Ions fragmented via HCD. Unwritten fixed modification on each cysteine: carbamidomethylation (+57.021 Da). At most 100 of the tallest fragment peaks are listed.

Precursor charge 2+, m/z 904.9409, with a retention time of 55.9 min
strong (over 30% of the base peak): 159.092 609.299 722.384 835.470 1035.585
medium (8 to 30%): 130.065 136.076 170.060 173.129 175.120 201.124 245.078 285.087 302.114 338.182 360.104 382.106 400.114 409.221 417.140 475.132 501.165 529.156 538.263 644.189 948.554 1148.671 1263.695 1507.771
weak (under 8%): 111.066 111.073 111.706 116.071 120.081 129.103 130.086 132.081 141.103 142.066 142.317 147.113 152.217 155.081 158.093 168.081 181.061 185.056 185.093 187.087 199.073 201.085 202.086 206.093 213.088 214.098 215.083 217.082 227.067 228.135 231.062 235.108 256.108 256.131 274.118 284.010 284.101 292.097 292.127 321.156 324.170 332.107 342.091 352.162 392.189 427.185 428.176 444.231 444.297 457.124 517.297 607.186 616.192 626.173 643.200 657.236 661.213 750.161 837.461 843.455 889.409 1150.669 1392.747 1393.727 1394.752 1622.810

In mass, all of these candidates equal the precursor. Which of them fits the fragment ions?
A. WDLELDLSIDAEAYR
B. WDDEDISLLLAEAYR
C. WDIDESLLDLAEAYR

WDDEDISLLLAEAYR, option B. Totals of matched b and y ions: 8 for A, 16 for B and 9 for C.

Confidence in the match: almost certain
Peak annotations: 136.076 imm. Y, 158.093 y1-NH3, 159.092 imm. W, 173.129 internal IS-CO, 175.120 y1, 201.124 internal IS, 217.082 internal DE-CO, 227.067 internal DE-H2O, 231.062 internal DD, 235.108 internal AY, 245.078 internal DE, 274.118 a2, 284.101 b2-H2O, 302.114 b2, 321.156 y2-NH3, 338.182 y2, 342.091 internal DDE-H2O, 360.104 internal DDE, 392.189 y3-NH3, 409.221 y3, 417.140 b3, 475.132 internal DDED, 538.263 y4, 609.299 y5, 643.200 b5-H2O, 661.213 b5, 722.384 y6, 835.470 y7, 948.554 y8, 1035.585 y9, 1148.671 y10, 1263.695 y11, 1392.747 y12, 1507.771 y13